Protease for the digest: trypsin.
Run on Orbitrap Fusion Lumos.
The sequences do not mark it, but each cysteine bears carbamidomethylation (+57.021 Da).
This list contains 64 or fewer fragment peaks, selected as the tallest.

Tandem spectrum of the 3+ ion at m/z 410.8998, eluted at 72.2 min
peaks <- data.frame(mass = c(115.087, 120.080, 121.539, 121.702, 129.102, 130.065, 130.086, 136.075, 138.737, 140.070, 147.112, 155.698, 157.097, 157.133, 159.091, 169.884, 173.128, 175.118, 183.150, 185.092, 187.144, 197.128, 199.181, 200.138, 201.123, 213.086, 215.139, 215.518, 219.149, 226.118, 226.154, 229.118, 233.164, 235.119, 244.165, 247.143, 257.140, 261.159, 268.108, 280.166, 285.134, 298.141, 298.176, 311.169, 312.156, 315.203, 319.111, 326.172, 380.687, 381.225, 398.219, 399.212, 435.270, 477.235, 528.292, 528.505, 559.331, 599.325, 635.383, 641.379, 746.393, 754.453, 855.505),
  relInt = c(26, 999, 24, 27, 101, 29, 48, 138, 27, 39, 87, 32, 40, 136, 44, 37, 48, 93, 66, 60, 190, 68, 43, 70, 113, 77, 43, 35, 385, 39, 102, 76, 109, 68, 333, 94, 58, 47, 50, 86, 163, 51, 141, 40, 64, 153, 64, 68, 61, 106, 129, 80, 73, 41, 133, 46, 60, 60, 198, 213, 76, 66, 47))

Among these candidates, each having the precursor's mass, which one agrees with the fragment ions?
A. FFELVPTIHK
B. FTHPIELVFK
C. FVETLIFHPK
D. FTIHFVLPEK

C, that is, FVETLIFHPK. b and y ions with a match: 1 for A, 3 for B, 9 for C and 1 for D.

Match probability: 0.99
Peaks accounted for:
mz,ion
147.112,y1
244.165,y2
381.225,y3
528.292,y4
641.379,y5
754.453,y6
855.505,y7
247.143,b2
477.235,b4
129.102,y1-H2O
130.086,y1-NH3
226.154,y2-H2O
219.149,a2
187.144,internal TL-CO
197.128,internal TL-H2O
201.123,internal VE-CO
215.139,internal TL
229.118,internal VE
233.164,internal IF-CO
235.119,internal HP
257.140,internal FH-CO
261.159,internal IF
285.134,internal FH
398.219,internal IFH
120.080,imm. F